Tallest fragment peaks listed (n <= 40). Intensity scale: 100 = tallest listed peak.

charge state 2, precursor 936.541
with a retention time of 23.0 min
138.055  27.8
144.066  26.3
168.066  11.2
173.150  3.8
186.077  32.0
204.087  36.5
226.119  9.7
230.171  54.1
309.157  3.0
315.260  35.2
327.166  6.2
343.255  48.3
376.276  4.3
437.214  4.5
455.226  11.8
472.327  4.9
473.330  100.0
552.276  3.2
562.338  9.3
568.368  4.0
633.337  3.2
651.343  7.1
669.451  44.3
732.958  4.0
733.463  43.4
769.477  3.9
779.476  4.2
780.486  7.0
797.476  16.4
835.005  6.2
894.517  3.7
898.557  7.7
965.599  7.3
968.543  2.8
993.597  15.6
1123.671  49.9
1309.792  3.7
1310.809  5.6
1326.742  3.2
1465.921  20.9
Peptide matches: {"[+229.1629]-IPQT[+406.1587]QPVPK[+229.1629]": "90%"}
PTMs: a TMT 6/10/11-plex tag on the N-terminus, O-linked sugar of composition HexNAc2 on T4 and a TMT 6/10/11-plex tag on K9
Calculated monoisotopic mass: 1871.0657 Da
Intensity explained: 93%
Backbone bonds with an ion: 5 of 8
Protein's organism: Homo sapiens
Annotated peaks: 138.055 oxonium HexNAc fragment, 144.066 oxonium HexNAc fragment, 168.066 oxonium HexNAc-2H2O, 186.077 oxonium HexNAc-H2O, 204.087 oxonium HexNAc, 226.119 int(PQ), 230.171 tag ion, 309.157 int(PQT-H2O), 315.260 a1+, 327.166 int(PQT), 343.255 b1+, 376.276 y1+, 455.226 int(PQTQ), 473.330 y2+, 552.276 int(PQTQP), 562.338 y8++, 568.368 b3+, 669.451 y4+, 733.463 Y0++, 769.477 a5+, 780.486 y5-NH3+, 797.476 b5+, 835.005 Y1++, 898.557 y6+, 965.599 a7+, 993.597 b7+, 1123.671 y8+, 1465.921 Y0+

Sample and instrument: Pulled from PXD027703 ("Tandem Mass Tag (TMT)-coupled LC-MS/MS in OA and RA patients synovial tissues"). Sample from Homo sapiens. Experimental condition: run type: fraction series; material: synovial tissue; mixed groups: rheumatoid arthritis pools and osteoarthritis pools; extract: high pH reversed-phase peptide fraction. The digest was prepared with trypsin. The fragmentation method was HCD, and the measurements were made on Q Exactive.